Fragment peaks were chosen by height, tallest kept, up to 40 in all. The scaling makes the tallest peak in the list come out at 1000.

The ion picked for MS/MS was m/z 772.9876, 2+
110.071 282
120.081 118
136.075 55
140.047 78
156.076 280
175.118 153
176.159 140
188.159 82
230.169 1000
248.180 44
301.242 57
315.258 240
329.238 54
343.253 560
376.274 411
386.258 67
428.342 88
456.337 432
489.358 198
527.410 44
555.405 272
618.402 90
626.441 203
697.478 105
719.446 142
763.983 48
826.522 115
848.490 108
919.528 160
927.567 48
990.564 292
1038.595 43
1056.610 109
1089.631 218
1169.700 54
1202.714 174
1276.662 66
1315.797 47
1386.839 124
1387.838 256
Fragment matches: 230.169 -> tag ion, 315.258 -> a1, 343.253 -> b1, 376.274 -> y1, 428.342 -> a2, 456.337 -> b2, 489.358 -> y2, 527.410 -> a3, 555.405 -> b3, 618.402 -> y3, 626.441 -> b4, 697.478 -> b5, 719.446 -> y4, 763.983 -> precursor-H2O++, 826.522 -> b6, 848.490 -> y5, 919.528 -> y6, 927.567 -> b7, 990.564 -> y7, 1038.595 -> b8-H2O, 1056.610 -> b8, 1089.631 -> y8, 1169.700 -> b9, 1202.714 -> y9
Proposed peptides:
1) (+229.16)-LIVAAETELK(+229.16), probability 99%
PTMs: a TMT 6/10/11-plex tag on the N-terminus and a TMT 6/10/11-plex tag on K10
Chemical formula: C65[13C]8H127N13[15N]2O20
Explained intensity: 73%
Bond coverage: 9 of 9
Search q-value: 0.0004
Protein match: Dynein heavy chain 5, axonemal (NEMVEDRAFT_v1g165696, A7S2L5)

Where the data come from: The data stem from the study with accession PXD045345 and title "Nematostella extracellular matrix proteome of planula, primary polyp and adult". The sample analysed here came from Nematostella vectensis. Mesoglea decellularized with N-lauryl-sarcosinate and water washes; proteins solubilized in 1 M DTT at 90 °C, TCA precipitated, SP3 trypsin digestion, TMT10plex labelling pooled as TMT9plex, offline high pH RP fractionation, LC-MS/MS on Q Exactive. Recorded for this sample: material: decellularized mesoglea (extracellular matrix). Protease used: trypsin. Note that the instrument was Q Exactive.